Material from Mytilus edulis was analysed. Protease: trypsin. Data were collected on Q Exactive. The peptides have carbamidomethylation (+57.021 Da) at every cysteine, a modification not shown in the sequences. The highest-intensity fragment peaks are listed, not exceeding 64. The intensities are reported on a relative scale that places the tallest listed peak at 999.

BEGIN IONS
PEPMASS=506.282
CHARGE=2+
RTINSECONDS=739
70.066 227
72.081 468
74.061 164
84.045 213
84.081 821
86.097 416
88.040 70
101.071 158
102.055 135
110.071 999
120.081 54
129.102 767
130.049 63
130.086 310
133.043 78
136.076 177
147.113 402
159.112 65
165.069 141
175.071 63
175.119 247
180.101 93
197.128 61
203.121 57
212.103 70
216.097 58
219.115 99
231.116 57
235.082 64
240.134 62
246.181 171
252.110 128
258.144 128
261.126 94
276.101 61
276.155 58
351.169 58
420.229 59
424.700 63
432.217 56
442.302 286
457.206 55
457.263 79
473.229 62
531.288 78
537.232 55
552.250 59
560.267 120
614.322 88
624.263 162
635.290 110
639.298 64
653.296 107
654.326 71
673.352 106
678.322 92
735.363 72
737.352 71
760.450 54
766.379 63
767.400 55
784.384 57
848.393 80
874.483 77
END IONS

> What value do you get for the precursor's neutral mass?
1010.549 Da. Working: subtract the proton mass 1.00728 from the m/z, then multiply by 2.

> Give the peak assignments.
immonium V 72.081; immonium T 74.061; immonium Q-NH3 84.045; immonium K-NH3 84.081; immonium L/I 86.097; immonium Q 101.071; immonium H 110.071; y1-H2O 129.102; y1-NH3 130.086; y1 147.113; b2-NH3 235.082; y2 246.181; b2 252.110; y4-H2O 442.302; b5 552.250; b6-H2O 635.290; b6 653.296; y7 760.450; b7 766.379; y8 874.483

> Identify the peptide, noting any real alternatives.
- HNTAQTLVK [very strong]

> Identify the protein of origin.
HD (MEDL_36087, A0A8S3SVZ8), residues 801 to 809 (shared; other genes: 1).